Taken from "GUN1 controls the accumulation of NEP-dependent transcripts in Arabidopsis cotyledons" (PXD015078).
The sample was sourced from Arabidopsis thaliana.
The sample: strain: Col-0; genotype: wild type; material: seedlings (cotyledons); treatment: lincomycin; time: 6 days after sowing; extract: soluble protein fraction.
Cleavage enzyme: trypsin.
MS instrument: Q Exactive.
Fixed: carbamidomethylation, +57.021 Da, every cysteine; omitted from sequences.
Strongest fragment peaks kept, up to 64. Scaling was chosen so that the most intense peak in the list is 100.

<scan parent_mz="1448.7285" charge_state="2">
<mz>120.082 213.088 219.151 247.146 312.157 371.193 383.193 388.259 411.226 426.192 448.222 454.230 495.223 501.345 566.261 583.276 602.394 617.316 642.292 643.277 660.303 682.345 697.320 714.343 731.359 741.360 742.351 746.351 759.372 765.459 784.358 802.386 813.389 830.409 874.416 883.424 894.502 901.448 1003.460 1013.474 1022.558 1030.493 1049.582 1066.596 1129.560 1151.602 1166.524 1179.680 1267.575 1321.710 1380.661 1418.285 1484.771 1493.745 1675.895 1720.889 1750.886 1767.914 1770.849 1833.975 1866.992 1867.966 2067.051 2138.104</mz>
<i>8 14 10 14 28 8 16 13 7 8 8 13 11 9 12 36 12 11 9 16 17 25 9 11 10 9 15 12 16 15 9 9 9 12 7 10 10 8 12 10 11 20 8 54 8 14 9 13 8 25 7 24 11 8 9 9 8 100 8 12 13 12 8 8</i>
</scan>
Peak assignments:
- y3, 388.259
- y4, 501.345
- y5, 602.394
- y6, 765.459
- y7, 894.502
- y8, 1022.558
- y9, 1151.602
- y11, 1321.710
- y12, 1484.771
- y14, 1767.914
- y15, 1866.992
- y17, 2067.051
- y18, 2138.104
- b2, 247.146
- b4, 448.222
- b6, 660.303
- b7, 759.372
- b8, 830.409
- b9, 901.448
- b10, 1030.493
- b11, 1129.560
- y14-17, 1750.886
- b6-18, 642.292
- b6-17, 643.277
- b7-18, 741.360
- b7-17, 742.351
- b8-17, 813.389
- b10-17, 1013.474
- a2, 219.151
- int(PD), 213.088
- int(PDV), 312.157
- int(IEQ), 371.193
- int(PDVA), 383.193
- int(PDVAA), 454.230
- int(PDVAAE), 583.276
- int(PWYGI), 617.316
- imm. F, 120.082
Candidate: VFSNPDVAAEVPWYGIEQEYTLLQK
P(correct): 99%
Modifications: none | Elemental formula: C135H198N30O41 | Precursor error: +3.2 ppm | Share of listed intensity explained: 63% | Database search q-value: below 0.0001 | Measured neutral mass: 2895.442 Da | Stretches of unproven order: V1-F2, S3-N4, P5-D6, P12-W13, G15-I16, L23-K25